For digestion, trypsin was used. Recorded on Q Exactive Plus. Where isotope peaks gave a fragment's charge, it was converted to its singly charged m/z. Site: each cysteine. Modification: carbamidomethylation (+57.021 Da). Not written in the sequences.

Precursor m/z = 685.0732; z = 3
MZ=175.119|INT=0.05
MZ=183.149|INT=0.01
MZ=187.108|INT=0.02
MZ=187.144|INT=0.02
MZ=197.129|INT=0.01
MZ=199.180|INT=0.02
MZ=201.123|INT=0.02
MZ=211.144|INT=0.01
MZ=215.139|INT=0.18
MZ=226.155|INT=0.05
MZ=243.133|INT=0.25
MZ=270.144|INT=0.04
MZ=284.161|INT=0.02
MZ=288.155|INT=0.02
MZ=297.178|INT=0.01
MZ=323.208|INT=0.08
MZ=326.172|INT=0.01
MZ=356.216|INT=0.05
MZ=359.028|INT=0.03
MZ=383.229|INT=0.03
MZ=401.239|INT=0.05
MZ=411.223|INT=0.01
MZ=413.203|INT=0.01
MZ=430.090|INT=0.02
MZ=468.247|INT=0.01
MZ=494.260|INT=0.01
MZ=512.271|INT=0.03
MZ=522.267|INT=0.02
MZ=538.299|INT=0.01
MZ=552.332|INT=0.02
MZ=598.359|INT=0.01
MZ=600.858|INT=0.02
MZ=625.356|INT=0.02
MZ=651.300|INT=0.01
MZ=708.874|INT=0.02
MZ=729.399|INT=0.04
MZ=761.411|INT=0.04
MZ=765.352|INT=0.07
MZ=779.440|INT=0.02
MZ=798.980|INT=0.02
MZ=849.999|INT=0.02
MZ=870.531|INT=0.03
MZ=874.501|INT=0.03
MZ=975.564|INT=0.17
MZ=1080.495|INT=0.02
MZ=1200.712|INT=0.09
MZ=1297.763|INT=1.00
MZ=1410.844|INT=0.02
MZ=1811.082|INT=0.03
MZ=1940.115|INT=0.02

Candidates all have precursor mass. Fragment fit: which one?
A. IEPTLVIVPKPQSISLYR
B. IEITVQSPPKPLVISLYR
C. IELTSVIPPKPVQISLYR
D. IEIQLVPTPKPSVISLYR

Which one? C, IELTSVIPPKPVQISLYR. The matched b and y ions number 5 for A, 7 for B, 14 for C and 6 for D.

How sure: 0.99
Peak labels:
mz,ion
175.119,y1
183.149,int. IP-CO
187.108,int. SV
197.129,int. PV
201.123,int. IS
211.144,int. IP
215.139,a2
226.155,int. PK
243.133,b2
270.144,int. TSV-H2O
288.155,int. TSV
323.208,int. PPK
356.216,b3
401.239,int. LTSV
538.299,y4
552.332,y9 2+
600.858,y10 2+
625.356,b6-H2O
779.440,y6
798.980,y14 2+
849.999,b16-NH3 2+
975.564,y8
1200.712,y10
1297.763,y11
1410.844,y12
1811.082,y16
1940.115,y17